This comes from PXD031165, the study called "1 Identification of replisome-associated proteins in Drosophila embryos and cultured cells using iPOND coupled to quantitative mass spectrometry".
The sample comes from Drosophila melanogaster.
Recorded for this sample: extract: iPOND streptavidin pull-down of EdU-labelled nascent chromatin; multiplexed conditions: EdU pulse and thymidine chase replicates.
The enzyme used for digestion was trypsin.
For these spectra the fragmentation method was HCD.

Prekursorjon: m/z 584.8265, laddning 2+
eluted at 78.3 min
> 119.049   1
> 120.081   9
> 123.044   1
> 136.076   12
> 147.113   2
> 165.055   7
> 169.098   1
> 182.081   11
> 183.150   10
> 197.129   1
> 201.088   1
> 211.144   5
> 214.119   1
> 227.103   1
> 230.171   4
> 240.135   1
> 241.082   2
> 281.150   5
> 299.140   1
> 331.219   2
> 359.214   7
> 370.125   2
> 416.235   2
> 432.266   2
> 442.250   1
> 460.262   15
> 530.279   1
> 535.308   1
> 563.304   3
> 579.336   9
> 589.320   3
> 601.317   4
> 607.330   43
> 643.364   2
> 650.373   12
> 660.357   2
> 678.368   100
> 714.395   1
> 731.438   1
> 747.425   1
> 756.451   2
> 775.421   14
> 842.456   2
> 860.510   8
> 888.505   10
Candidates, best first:
- (+229.16)-ETFAPIVY (99%)
PTMs: a TMT 6/10/11-plex tag on the N-terminus; Monoisotopic mass: 1167.6379 Da; Precursor error: +0.5 ppm; Intensity explained: 87%; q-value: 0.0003; Protein: aldehyde dehydrogenase (NAD(+)) (Aldh7A1, Q8SXQ1); Location: 426-433; Organism: Drosophila melanogaster; Observed mass: 1167.638 Da; Specificity: one end was not made by the enzyme; Order not shown by the fragments: none
Interpreted peaks: 182.081: y1, 281.150: y2, 359.214: b1, 460.262: b2, 607.330: b3, 678.368: b4, 775.421: b5, 888.505: b6, 442.250: b2-18, 589.320: b3-18, 660.357: b4-18, 331.219: a1, 432.266: a2, 579.336: a3, 650.373: a4, 747.425: a5, 860.510: a6, 169.098: AP internal, 183.150: PI-28 internal, 211.144: PI internal, 120.081: immonium F, 136.076: immonium Y, 230.171: intact tag